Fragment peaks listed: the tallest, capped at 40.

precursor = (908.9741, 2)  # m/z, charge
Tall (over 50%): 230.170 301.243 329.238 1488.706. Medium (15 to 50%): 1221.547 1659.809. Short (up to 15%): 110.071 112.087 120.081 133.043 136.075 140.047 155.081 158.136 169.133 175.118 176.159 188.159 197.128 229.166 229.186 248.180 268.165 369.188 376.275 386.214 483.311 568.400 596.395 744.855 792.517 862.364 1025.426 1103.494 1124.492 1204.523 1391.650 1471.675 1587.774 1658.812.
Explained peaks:
* 175.118 = y1 +R
* 386.214 = y3 +PN
* 862.364 = y7
* 1025.426 = y8 +Y
* 1124.492 = y9 +V
* 1221.547 = y10 +P
* 1391.650 = y12 +GL
* 1488.706 = y13 +P
* 744.855 = y13++
* 329.238 = b1 +[TMT6plex]-V
* 483.311 = b3 +PG
* 596.395 = b4 +L
* 792.517 = b6 +PV
* 369.188 = y3-NH3
* 1204.523 = y10-NH3
* 1471.675 = y13-NH3
* 301.243 = a1
* 568.400 = a4
* 155.081 = PG internal
* 169.133 = PV-CO internal
* 197.128 = PV internal
* 268.165 = PGL internal
* 112.087 = immonium R-NH3
* 133.043 = immonium C(cam)
* 136.075 = immonium Y
* 230.170 = cleaved tag
Candidates, best first:
1) [TMT6plex]-VPGLPVYGMC[Carbamidomethyl]QPNR [99%]
Chemical formula: C77[13C]4H130N21[15N]O21S2; Calculated monoisotopic mass: 1815.9327 Da; Precursor error: +0.5 ppm; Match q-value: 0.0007; Species: Nematostella vectensis; Residues whose order the peaks leave open: G8-Q11, P12-N13

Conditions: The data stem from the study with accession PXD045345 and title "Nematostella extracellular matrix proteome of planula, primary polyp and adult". The analysed material came from Nematostella vectensis. The study defines the extracellular matrix proteome (matrisome) of the sea anemone Nematostella vectensis and how it changes across life stages. Decellularized mesoglea from planula larvae (3 dpf), primary polyps (10 dpf) and adults was analysed in biological triplicates by TMT9plex quantitative proteomics with high pH fractionation. Sample details: material: decellularized mesoglea (extracellular matrix). The protein sample was treated with trypsin for digestion. The mass spectrometer was Q Exactive.